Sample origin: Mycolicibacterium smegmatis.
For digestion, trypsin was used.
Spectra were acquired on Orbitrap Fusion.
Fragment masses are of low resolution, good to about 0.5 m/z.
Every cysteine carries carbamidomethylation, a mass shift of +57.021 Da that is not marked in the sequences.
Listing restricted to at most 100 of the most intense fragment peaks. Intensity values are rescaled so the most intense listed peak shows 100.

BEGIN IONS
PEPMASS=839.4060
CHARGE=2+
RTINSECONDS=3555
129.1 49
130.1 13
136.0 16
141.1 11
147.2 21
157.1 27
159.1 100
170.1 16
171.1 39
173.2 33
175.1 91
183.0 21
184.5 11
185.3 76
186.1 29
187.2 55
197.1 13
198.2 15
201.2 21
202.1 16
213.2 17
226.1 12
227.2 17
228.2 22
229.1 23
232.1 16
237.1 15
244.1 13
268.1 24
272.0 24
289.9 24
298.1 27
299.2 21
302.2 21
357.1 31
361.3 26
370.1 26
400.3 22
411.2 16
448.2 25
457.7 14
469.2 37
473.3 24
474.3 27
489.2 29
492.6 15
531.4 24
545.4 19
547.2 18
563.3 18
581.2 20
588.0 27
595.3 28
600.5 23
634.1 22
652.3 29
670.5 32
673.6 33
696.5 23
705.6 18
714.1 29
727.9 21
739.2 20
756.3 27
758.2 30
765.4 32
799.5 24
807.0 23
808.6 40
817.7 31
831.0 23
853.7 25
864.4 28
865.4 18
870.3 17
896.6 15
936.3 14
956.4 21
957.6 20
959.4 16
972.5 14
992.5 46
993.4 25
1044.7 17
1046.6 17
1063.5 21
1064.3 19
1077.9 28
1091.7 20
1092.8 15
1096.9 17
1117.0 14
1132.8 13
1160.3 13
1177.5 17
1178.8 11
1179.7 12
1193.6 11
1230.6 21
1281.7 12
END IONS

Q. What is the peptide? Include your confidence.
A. SVLSNNAQVLCMGER
Probability correct: 99%
Competing matches: n/a

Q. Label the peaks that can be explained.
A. 157.1: y1-H2O | 159.1: a2 | 175.1: y1 | 187.2: b2 | 361.3: y3 | 473.3: a5 | 652.3: y5 | 765.4: y6 | 864.4: y7 | 865.4: y7 iso1 | 992.5: y8 | 993.4: y8 iso1 | 1063.5: y9 | 1177.5: y10

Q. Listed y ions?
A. y1, y3, y5, y6, y7, y8, y9 and y10.